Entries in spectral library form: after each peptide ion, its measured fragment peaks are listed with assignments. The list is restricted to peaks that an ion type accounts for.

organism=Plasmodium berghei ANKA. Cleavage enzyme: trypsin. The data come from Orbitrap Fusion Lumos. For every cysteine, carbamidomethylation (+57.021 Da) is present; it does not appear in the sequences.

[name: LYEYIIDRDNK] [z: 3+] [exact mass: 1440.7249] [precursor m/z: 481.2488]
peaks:
129.102(1730) y1-18
136.076(10000) immonium Y
147.113(1132) y1
249.161(6392) a2
261.157(1823) y2
265.119(5278) internal YE-28
277.156(1160) b2
293.114(3918) internal YE
406.200(506) b3
437.245(873) y7(2+)
456.178(1109) internal YEY
518.777(1608) y8(2+)
532.285(850) y4
574.293(1151) y9-18(2+)
583.300(1279) y9(2+)
583.800(1401) y9(2+) 13C
630.286(530) y5-17
647.313(2485) y5
664.834(773) y10(2+)
760.397(6270) y6
856.458(518) y7-17
873.482(3069) y7
1036.545(1976) y8
1165.587(413) y9
END
Chance of being right: 0.99

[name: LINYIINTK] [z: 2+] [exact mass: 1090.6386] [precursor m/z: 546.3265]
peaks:
129.102(587) y1-18
199.181(10000) a2
227.176(3201) b2
278.115(1284) internal NY
341.219(1763) b3
362.205(2637) y3
391.199(1882) internal INY
475.288(3291) y4
504.283(906) b4
588.374(2227) y5
848.456(1510) y7-17
865.481(7563) y7
961.530(818) y8-17
END
Chance of being right: 0.95